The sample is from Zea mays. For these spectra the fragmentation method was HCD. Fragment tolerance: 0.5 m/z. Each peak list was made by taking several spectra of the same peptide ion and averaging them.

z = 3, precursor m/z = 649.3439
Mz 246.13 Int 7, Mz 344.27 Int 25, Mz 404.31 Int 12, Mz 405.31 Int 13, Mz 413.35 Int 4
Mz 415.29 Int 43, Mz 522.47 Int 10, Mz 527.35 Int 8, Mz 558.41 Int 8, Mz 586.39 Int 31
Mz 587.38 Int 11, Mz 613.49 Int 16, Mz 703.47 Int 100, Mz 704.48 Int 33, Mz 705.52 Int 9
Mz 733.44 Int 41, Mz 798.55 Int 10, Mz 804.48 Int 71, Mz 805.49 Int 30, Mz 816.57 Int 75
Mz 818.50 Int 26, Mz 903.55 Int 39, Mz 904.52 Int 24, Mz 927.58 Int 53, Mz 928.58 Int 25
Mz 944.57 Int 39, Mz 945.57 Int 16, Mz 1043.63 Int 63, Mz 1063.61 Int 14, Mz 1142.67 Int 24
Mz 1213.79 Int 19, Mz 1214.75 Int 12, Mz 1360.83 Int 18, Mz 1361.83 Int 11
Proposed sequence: PYEPVFAVVQIGSHQFK
Reliability: 0.90
Runners-up: none close
Modifications: none | Elemental formula: C93H136N22O24 | Monoisotopic mass: 1945.0098 Da | Cleavages seen: 7 of 16 | Residues whose order the peaks leave open: P1-V5, G12-K17
Explained peaks: 703.47 is y6; 816.57 is y7; 804.48 is b7; 1043.63 is y9; 927.58 is y8-NH3; 733.44 is b6; 944.57 is y8; 903.55 is b8; 704.48 is y6 iso1; 586.39 is b5; 805.49 is b7 iso1; 928.58 is y8-NH3 iso1; 1142.67 is y10; 904.52 is b8 iso1; 1213.79 is y11; 1360.83 is y12; 613.49 is b11-H2O²⁺; 945.57 is y8 iso1; 405.31 is y3-NH3 or y11³⁺; 1214.75 is y11 iso1; 404.31 is y3-H2O; 587.38 is b5 iso1; 1361.83 is y12 iso1; 798.55 is y7-H2O; 522.47 is y9²⁺; 558.41 is a5